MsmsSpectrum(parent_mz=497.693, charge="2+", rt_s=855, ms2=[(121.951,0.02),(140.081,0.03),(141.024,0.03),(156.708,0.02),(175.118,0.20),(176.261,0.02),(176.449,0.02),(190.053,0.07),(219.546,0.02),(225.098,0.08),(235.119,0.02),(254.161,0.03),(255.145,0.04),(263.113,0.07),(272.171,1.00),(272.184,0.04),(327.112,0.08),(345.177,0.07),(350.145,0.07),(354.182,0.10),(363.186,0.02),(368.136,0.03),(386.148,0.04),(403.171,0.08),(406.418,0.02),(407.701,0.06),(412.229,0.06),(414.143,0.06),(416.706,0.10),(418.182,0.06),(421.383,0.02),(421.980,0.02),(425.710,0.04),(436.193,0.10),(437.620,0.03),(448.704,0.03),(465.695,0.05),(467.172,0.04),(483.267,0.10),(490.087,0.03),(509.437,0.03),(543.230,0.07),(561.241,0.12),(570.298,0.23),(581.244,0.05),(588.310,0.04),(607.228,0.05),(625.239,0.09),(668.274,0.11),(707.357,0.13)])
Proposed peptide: (ac)-M(ox)HSAGT(ph)PR
Posterior probability: 99%
Mods: acetylation on the N-terminus, oxidation on M1 and phosphorylation on T6
Chemical formula: C36H60N13O16PS
Intensity explained: 70%
Bond coverage: 5 of 7
Protein match: Coiled-coil domain-containing protein 9B (CCDC9B, Q6ZUT6)
Protein's organism: Homo sapiens
Residues whose order the peaks leave open: A4-T6
Fragment annotation:
175.118 y1
190.053 b1
225.098 int. HS
254.161 y2-18
255.145 y2-17
263.113 b2-64
272.171 y2
327.112 b2
350.145 b3-64
354.182 y7-98(2+)
386.148 a3
403.171 y7(2+)
412.229 y4-98
414.143 b3
448.704 precursor-98(2+)
465.695 precursor-64(2+)
467.172 b4-18
483.267 y5-98
570.298 y6-98
581.244 y5
625.239 b6-98
668.274 y6
707.357 y7-98

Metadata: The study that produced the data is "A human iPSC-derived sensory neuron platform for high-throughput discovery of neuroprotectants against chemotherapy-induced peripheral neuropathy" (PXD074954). The material is from Homo sapiens. Sample details: run type: fraction series; extract: Fe-NTA phosphopeptide enrichment; fraction: 5. Cleavage enzyme: trypsin. Spectra were recorded on Orbitrap Ascend using HCD fragmentation.